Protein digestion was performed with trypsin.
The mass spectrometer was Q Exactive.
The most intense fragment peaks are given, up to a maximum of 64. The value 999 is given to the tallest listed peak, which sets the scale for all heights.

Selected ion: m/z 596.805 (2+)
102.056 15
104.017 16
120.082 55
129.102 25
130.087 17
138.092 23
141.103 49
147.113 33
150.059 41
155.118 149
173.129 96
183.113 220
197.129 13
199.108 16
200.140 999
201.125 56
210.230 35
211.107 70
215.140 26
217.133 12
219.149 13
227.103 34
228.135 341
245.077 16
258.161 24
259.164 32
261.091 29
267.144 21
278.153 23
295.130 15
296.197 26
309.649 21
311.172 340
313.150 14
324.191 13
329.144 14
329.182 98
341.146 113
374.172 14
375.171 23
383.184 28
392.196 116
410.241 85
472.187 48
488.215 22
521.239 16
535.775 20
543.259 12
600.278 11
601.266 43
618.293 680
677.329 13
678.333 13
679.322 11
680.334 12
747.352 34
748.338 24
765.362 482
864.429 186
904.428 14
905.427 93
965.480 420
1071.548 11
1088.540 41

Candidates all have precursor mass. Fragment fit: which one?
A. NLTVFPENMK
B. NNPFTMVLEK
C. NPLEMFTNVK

NLTVFPENMK (A). Number of matched b and y ions: 12 for A, 1 for B and 1 for C.

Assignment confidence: 99%
Assignments: 200.140 -> a2, 618.293 -> y5, 765.362 -> y6, 965.480 -> y8, 228.135 -> b2, 311.172 -> b3-H2O, 183.113 -> internal TV-H2O, 864.429 -> y7, 392.196 -> y3, 341.146 -> internal PEN, 329.182 -> b3, 173.129 -> internal TV-CO, 410.241 -> b4-H2O, 211.107 -> b2-NH3, 201.125 -> internal TV, 120.082 -> immonium F, 472.187 -> internal PENM, 601.266 -> y5-NH3, 747.352 -> y6-H2O, 227.103 -> internal PE, 147.113 -> y1, 383.184 -> y6++, 215.140 -> internal LT, 129.102 -> y1-H2O, 748.338 -> y6-NH3, 375.171 -> y3-NH3, 278.153 -> y2, 488.215 -> internal FPEN, 309.649 -> y5++, 130.087 -> y1-NH3, 521.239 -> y4, 199.108 -> internal PE-CO, 102.056 -> immonium E, 374.172 -> internal FPE, 197.129 -> internal LT-H2O, 600.278 -> y5-H2O